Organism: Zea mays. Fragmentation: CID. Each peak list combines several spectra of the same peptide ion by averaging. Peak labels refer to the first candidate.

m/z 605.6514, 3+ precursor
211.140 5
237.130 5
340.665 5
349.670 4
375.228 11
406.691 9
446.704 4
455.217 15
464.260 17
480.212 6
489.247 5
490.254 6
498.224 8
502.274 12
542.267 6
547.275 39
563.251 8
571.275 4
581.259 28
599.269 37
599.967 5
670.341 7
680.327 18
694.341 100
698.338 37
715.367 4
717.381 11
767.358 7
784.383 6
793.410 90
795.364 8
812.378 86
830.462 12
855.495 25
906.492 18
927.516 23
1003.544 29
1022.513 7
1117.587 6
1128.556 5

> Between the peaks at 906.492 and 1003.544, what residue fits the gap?
The step is 97.052; proline (P) has residue mass 97.053 and matches it.

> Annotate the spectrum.
375.228 = y3 +LSR | 490.254 = y4 +D | 547.275 = y5 +G | 694.341 = y6 +F | 793.410 = y7 +V | 906.492 = y8 +L | 1003.544 = y9 +P | 502.274 = y9^2 | 1117.587 = y10 +N | 237.130 = b2 +HV | 498.224 = b5 +SSS | 599.269 = b6 +T | 698.338 = b7 +V | 349.670 = b7^2 | 812.378 = b8 +N | 406.691 = b8^2 | 455.217 = b9^2 +P | 1022.513 = b10 +L | 480.212 = b5-18 | 581.259 = b6-18 | 680.327 = b7-18 | 340.665 = b7-18^2 | 446.704 = b9-17^2 | 571.275 = a6 | 670.341 = a7 | 784.383 = a8 | 599.967 = p-17^3 | 211.140 = PL internal

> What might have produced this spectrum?
HVSSSTVNPLVFGDLSR [firm, 99%]

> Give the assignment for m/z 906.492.
What appears at m/z 906.492 is y8, namely the last 8 residues (LVFGDLSR), charge 1+.

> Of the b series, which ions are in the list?
b2, b5, b6, b7, b8, b9 and b10.

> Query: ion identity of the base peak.
The peak at m/z 694.341 is the ion y6, which here means the last 6 residues (FGDLSR), charge 1+.